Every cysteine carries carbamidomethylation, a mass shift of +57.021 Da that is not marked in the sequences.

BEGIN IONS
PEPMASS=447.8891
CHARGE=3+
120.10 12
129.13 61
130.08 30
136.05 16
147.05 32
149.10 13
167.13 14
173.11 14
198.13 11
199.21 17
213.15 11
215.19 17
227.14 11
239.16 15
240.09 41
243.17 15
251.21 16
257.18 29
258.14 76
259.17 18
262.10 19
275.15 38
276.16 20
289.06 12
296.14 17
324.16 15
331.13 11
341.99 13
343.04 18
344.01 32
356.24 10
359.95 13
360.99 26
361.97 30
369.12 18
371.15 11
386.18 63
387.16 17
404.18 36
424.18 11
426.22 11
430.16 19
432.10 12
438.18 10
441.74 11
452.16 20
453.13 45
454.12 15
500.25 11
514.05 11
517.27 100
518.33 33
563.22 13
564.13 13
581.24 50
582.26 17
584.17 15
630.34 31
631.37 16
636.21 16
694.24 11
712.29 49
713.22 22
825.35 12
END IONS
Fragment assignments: 517.27: y4, 258.14: y2-NH3, 129.13: y1-H2O, 581.24: b4, 712.29: b5, 275.15: y2, 404.18: y3, 518.33: y4 iso1, 147.05: y1, 630.34: y5, 257.18: y2-H2O, 713.22: b5 iso1, 452.16: b3, 582.26: b4 iso1, 136.05: imm. Y, 631.37: y5 iso1, 563.22: b4-H2O, 289.06: b2, 825.35: b6, 424.18: a3, 500.25: y4-NH3, 694.24: b5-H2O
Top hit: KCYEMLLEQK
Reliability: near certain
Formula: C58H96N14O18S2; Theoretical neutral mass: 1340.6468 Da; Error: -1.0 ppm; Bonds covered: 8 of 9; Precursor neutral mass: 1340.645 Da

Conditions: The sample was obtained from Plasmodium berghei anka. Recorded for this sample: strain: ANKA. The fragment scans are low resolution (about ±0.5 m/z).